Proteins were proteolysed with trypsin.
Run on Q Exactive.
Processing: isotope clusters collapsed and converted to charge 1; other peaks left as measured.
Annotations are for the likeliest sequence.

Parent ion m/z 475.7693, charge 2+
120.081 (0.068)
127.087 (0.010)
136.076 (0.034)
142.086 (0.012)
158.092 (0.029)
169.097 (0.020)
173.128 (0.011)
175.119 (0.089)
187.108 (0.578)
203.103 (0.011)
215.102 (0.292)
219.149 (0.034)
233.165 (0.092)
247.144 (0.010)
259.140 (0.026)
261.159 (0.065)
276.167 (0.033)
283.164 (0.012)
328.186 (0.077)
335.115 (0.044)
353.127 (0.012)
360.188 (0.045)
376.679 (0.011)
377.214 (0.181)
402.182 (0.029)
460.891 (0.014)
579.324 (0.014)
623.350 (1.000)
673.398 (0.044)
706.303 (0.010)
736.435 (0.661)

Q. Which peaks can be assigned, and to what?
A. 175.119 is y1 +R, 276.167 is y2 +T, 377.214 is y3 +T, 623.350 is y5 +FV, 736.435 is y6 +I, 215.102 is b2 +DV, 328.186 is b3 +I, 158.092 is y1-NH3, 259.140 is y2-NH3, 360.188 is y3-NH3, 187.108 is a2, 203.103 is internal-TT, 219.149 is internal-FV-CO, 233.165 is internal-IF-CO, 247.144 is internal-FV, 261.159 is internal-IF, 120.081 is imm F

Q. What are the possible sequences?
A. DVIFVTTR
Match confidence: 99%
Alternatives: nothing close